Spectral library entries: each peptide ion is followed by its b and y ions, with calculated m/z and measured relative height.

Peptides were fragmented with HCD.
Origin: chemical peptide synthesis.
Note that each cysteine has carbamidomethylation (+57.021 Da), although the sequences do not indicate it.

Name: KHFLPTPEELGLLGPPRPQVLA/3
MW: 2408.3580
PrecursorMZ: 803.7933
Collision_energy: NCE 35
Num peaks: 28
203.14 15 y2
266.16 7 b2
312.19 2 b5(2+)
413.23 7 b3
439.27 18 y8(2+)
475.76 4 b8(2+)
526.31 20 b4
527.32 9 y5
540.28 12 b9(2+)
596.82 5 b10(2+)
625.33 34 b11(2+)
681.87 18 b12(2+)
683.42 3 y6
738.42 5 b13(2+)
766.93 4 b14(2+)
780.47 11 y7
877.53 73 y8
934.55 100 y9
942.53 2 y18(2+)
950.51 5 b8
1047.63 22 y10
1054.59 3 b19(2+)
1079.55 8 b9
1160.71 3 y11
1192.64 3 b10
1217.74 7 y12
1249.66 14 b11
1362.74 5 b12

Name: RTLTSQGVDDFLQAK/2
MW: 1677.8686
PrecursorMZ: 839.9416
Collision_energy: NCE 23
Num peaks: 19
147.11 31 y1
218.15 47 y2
346.21 29 y3
459.29 15 y4
606.36 95 y5
610.80 16 b11(2+)
667.34 28 b12(2+)
687.38 9 b6
721.39 61 y6
731.37 39 b13(2+)
766.89 30 b14(2+)
836.41 17 y7
843.47 21 b8
958.50 56 b9
1073.52 100 b10
1220.59 34 b11
1333.67 53 b12
1461.73 54 b13
1532.77 29 b14

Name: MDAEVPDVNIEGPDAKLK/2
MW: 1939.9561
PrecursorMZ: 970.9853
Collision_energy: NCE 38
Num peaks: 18
147.11 6 y1
247.07 87 b2
260.20 10 y2
318.11 100 b3
388.29 11 y3
447.15 56 b4
459.33 23 y4
546.22 2 b5
671.41 19 y6
698.38 4 y13(2+)
728.43 56 y7
857.47 22 y8
970.56 9 y9
1084.60 14 y10
1183.67 13 y11
1298.70 6 y12
1395.75 46 y13
1494.82 2 y14

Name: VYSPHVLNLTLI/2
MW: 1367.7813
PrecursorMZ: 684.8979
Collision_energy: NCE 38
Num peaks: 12
132.10 34 y1
245.19 77 y2
263.14 46 b2
350.17 13 b3
398.72 3 b7(2+)
455.74 4 b8(2+)
584.28 100 b5
683.35 87 b6
796.44 48 b7
910.48 90 b8
1023.56 38 b9
1124.61 10 b10

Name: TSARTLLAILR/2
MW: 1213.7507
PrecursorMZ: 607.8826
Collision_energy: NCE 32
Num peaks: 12
175.12 100 y1
288.20 19 y2
416.23 12 b4
472.32 10 y4
513.84 8 y9(2+)
585.41 17 y5
698.49 18 y6
743.44 11 b7
799.54 32 y7
814.48 39 b8
927.56 41 b9
1040.65 39 b10

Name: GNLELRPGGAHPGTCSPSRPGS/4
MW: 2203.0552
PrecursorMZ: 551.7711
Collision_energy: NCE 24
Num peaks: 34
172.07 38 b2
260.12 1 y3
285.16 9 b3
300.66 11 y6(2+)
342.20 3 b6(2+)
344.17 2 y7(2+)
414.20 3 b4
416.23 1 y4
503.26 3 y5
506.58 1 b15(3+)
507.90 5 y16(3+)
527.28 1 b5
535.59 1 b16(3+)
551.75 45 y11(2+)
559.93 13 y17(3+)
597.63 96 y18(3+)
600.31 31 y6
600.32 31 b12(2+)
640.64 94 y19(3+)
648.99 1 b19(3+)
678.34 100 y20(3+)
679.35 29 b14(2+)
683.38 1 b6
684.31 1 y14(2+)
687.34 4 y7
712.82 3 y15(2+)
716.35 1 y21(3+)
759.37 3 b15(2+)
761.35 17 y16(2+)
802.88 2 b16(2+)
847.37 1 y8
948.42 1 y9
1005.44 1 y10
1102.49 1 y11

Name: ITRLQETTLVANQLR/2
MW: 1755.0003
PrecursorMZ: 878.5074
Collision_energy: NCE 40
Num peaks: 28
175.12 100 y1
215.14 30 b2
288.20 20 y2
371.24 42 b3
416.26 11 y3
472.26 8 b8(2+)
484.32 9 b4
528.81 8 b9(2+)
530.30 13 y4
601.34 35 y5
612.38 9 b5
700.41 27 y6
741.43 25 b6
771.44 8 y13(2+)
813.49 25 y7
821.97 8 y14(2+)
842.47 9 b7
914.54 30 y8
943.52 35 b8
1015.59 50 y9
1056.60 50 b9
1144.63 43 y10
1155.67 22 b10
1226.71 15 b11
1272.69 38 y11
1340.75 16 b12
1385.77 30 y12
1468.81 8 b13

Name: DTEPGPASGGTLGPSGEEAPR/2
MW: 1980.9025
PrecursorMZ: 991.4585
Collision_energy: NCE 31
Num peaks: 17
217.08 3 b2
272.17 8 y2
343.21 6 y3
346.12 2 b3
658.32 2 y6
741.86 14 y16(2+)
755.32 2 b8
770.37 3 y17(2+)
818.90 100 y18(2+)
842.40 10 y8
899.42 28 y9
1012.51 8 y10
1113.55 3 y11
1170.57 6 y12
1227.60 16 y13
1314.63 12 y14
1539.74 2 y17

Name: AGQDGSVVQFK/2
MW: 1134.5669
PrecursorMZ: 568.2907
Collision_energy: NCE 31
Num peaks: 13
129.07 41 b2
147.11 65 y1
257.12 21 b3
294.18 53 y2
372.15 19 b4
422.24 48 y3
504.26 17 y9(2+)
521.31 51 y4
620.38 36 y5
707.41 25 y6
764.43 90 y7
879.46 100 y8
1064.54 8 y10

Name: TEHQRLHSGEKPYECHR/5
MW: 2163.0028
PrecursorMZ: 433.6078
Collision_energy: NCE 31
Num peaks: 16
175.12 37 y1
231.10 19 b2
236.61 14 y3(2+)
287.79 26 y6(3+)
312.18 28 y2
382.66 18 y5(2+)
431.19 100 y6(2+)
451.73 16 b7(2+)
472.21 38 y3
588.27 26 y9(2+)
588.28 26 b10(2+)
599.63 12 y14(3+)
601.25 51 y4
631.78 12 y10(2+)
764.31 43 y5
861.37 27 y6

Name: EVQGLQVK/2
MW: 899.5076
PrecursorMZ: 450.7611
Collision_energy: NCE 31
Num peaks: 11
147.11 23 y1
229.12 9 b2
244.17 1 y4(2+)
246.18 30 y2
336.71 3 y6(2+)
374.24 19 y3
386.24 1 y7(2+)
487.32 11 y4
544.35 100 y5
672.40 41 y6
771.47 2 y7

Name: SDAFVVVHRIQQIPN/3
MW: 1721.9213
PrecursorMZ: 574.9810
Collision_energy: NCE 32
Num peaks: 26
133.06 18 y1
203.07 22 b2
230.11 100 y2
274.10 20 b3
343.20 4 y3
421.17 13 b4
506.27 4 b9(2+)
520.24 10 b5
562.81 2 b10(2+)
602.35 2 y10(2+)
619.31 5 b6
626.84 17 b11(2+)
651.89 1 y11(2+)
690.87 64 b12(2+)
718.38 2 b7
725.42 2 y12(2+)
747.41 13 b13(2+)
760.94 2 y13(2+)
818.45 2 y14(2+)
855.44 1 b8
1005.56 3 y8
1011.54 2 b9
1104.63 1 y9
1124.62 2 b10
1252.68 1 b11
1380.74 1 b12

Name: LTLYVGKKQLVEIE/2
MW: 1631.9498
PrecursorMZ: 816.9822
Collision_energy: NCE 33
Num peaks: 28
148.06 41 y1
215.14 100 b2
261.14 34 y2
328.22 18 b3
390.19 8 y3
452.29 3 b8(2+)
491.29 22 b4
516.32 5 b9(2+)
571.84 6 y10(2+)
572.86 9 b10(2+)
590.35 7 b5
622.39 13 b11(2+)
653.37 11 y11(2+)
686.91 14 b12(2+)
709.92 16 y12(2+)
743.46 9 b13(2+)
760.44 7 y13(2+)
858.49 11 y7
903.57 8 b8
986.59 6 y8
1031.62 10 b9
1043.61 32 y9
1142.68 19 y10
1144.71 10 b10
1243.78 17 b11
1305.74 12 y11
1372.82 8 b12
1418.83 7 y12